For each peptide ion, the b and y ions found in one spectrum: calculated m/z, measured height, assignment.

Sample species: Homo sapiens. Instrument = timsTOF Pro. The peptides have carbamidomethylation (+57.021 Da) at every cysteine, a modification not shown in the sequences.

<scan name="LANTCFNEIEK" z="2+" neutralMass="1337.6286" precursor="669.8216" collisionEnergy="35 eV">
<mz>299.171 400.219 518.282 632.325 779.393 821.361 939.424 1040.472 1154.515 1225.552</mz>
<intensity>55 53 58 52 47 58 42 39 100 41</intensity>
<ion>"b3" "b4" "y4" "y5" "y6" "b7" "y7" "y8" "y9" "y10"</ion>
</scan>

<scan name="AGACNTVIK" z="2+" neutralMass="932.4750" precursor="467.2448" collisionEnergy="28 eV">
<mz>574.356 575.224 734.387 787.377 805.424 862.445</mz>
<intensity>43 32 100 49 56 66</intensity>
<ion>"y5" "b6" "y6" "b8" "y7" "y8"</ion>
</scan>

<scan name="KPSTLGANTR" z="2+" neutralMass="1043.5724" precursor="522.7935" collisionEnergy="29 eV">
<mz>461.247 518.268 527.319 631.352 655.377 732.400 819.432 916.485</mz>
<intensity>51 100 5 32 39 78 31 45</intensity>
<ion>"y4" "y5" "b5" "y6" "b7" "y7" "y8" "y9"</ion>
</scan>